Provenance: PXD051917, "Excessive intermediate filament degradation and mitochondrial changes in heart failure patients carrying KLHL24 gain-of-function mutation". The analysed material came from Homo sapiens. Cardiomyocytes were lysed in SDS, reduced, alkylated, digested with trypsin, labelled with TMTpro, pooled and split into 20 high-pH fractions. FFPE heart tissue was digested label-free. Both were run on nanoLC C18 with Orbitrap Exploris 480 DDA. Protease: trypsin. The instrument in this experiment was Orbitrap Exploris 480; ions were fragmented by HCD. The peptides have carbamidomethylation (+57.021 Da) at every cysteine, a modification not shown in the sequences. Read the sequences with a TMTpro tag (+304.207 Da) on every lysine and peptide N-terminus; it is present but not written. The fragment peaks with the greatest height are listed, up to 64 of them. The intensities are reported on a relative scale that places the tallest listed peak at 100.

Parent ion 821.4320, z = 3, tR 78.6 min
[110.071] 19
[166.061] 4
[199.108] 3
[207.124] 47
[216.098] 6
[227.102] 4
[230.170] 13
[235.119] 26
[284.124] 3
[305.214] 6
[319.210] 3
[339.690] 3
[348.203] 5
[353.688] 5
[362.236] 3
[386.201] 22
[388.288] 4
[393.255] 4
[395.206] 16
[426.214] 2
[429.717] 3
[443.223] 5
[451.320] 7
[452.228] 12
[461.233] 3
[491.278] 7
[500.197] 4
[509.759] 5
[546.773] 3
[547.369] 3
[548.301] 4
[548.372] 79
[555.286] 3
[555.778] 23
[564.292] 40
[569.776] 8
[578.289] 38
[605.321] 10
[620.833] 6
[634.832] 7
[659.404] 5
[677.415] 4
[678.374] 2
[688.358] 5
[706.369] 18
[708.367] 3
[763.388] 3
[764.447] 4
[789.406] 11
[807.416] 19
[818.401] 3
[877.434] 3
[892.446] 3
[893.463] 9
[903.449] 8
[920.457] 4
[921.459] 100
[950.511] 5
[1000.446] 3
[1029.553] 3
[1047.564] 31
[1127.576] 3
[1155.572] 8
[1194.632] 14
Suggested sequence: GEGGTTNPHIFPEGSEPK (confidence 99%)
PTMs: only the fixed ones
Elemental formula: C96[13C]14H170N24[15N]4O35
Theoretical neutral mass: 2461.2734 Da
Intensity explained: 73%
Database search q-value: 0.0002
Source protein: Ubiquitin thioesterase OTUB1 (OTUB1, Q96FW1)
Protein positions: 239-256
Organism: Homo sapiens
Neutral mass: 2461.274 Da
Fragment assignments:
mz,ion
110.071,imm H
199.108,int PE-CO
207.124,int PH-CO
216.098,int TN
227.102,int PE
235.119,int PH
284.124,int PEG
305.214,cleaved tag
348.203,int PHI
362.236,b1
451.320,y1
491.278,b2
500.197,int PEGSE
548.301,b3
548.372,y2
569.776,b9-NH3²⁺
578.289,b9²⁺
605.321,b4
634.832,b10²⁺
659.404,y3-H2O
677.415,y3
678.374,a5
688.358,b5-H2O
706.369,b5
708.367,b11²⁺
764.447,y4
789.406,b6-H2O
807.416,b6
893.463,a7
903.449,b7-H2O
921.459,b7
950.511,y6
1029.553,y7-H2O
1047.564,y7
1127.576,a9
1155.572,b9
1194.632,y8